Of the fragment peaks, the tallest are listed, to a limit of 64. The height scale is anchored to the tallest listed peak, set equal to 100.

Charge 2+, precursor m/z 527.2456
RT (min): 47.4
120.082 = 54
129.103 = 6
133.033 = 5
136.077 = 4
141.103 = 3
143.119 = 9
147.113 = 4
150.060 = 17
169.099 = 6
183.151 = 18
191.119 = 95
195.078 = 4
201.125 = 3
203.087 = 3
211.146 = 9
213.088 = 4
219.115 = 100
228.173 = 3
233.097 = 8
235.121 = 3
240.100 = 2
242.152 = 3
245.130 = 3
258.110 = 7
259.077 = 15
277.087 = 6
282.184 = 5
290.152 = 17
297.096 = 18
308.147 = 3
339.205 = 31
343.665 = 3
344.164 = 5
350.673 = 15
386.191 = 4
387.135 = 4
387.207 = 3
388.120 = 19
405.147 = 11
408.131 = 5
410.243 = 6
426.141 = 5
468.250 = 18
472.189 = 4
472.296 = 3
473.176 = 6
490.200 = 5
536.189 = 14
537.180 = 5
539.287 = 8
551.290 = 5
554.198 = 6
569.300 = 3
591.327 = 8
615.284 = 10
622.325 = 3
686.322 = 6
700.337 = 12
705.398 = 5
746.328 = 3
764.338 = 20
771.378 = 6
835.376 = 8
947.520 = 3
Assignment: AFAPIQEM(+15.99)M
Match confidence: confident
Mods: oxidation on M8
Elemental formula: C46H72N10O14S2
Calculated monoisotopic mass: 1052.4671 Da
Error: +9.1 ppm
Cleavages seen: 7 of 8
Observed mass: 1052.477 Da
Residues whose order the peaks leave open: A1-F2
Assigned peaks:
120.082 = 54 F immonium
129.103 = 6 n/a
133.033 = 5 n/a
136.077 = 4 n/a
141.103 = 3 int(AP-CO)
143.119 = 9 n/a
147.113 = 4 n/a
150.060 = 17 y1
169.099 = 6 int(AP)
183.151 = 18 int(PI-CO)
191.119 = 95 a2
195.078 = 4 n/a
201.125 = 3 n/a
203.087 = 3 n/a
211.146 = 9 int(PI)
213.088 = 4 n/a
219.115 = 100 b2
228.173 = 3 n/a
233.097 = 8 y2-CH4SO
235.121 = 3 n/a
240.100 = 2 int(QE-H2O)
242.152 = 3 int(IQ)
245.130 = 3 n/a
258.110 = 7 int(QE)
259.077 = 15 int(EM(+15.99)-H2O)
277.087 = 6 int(EM(+15.99))
282.184 = 5 int(API)
290.152 = 17 b3
297.096 = 18 y2
308.147 = 3 n/a
339.205 = 31 int(PIQ)
343.665 = 3 n/a
344.164 = 5 n/a
350.673 = 15 n/a
386.191 = 4 n/a
387.135 = 4 int(QEM(+15.99)-H2O)
387.207 = 3 b4
388.120 = 19 n/a
405.147 = 11 int(QEM(+15.99))
408.131 = 5 y3-H2O
410.243 = 6 int(APIQ)
426.141 = 5 y3
468.250 = 18 int(PIQE)
472.189 = 4 n/a
472.296 = 3 n/a
473.176 = 6 n/a
490.200 = 5 y4-CH4SO
536.189 = 14 y4-H2O
537.180 = 5 n/a
539.287 = 8 n/a
551.290 = 5 n/a
554.198 = 6 y4
569.300 = 3 n/a
591.327 = 8 n/a
615.284 = 10 int(PIQEM(+15.99))
622.325 = 3 n/a
686.322 = 6 n/a
700.337 = 12 y6-CH4SO
705.398 = 5 n/a
746.328 = 3 y6-H2O
764.338 = 20 y6
771.378 = 6 y7-CH4SO
835.376 = 8 y7
947.520 = 3 n/a

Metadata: The sample is from Homo sapiens. The fragments were produced by HCD.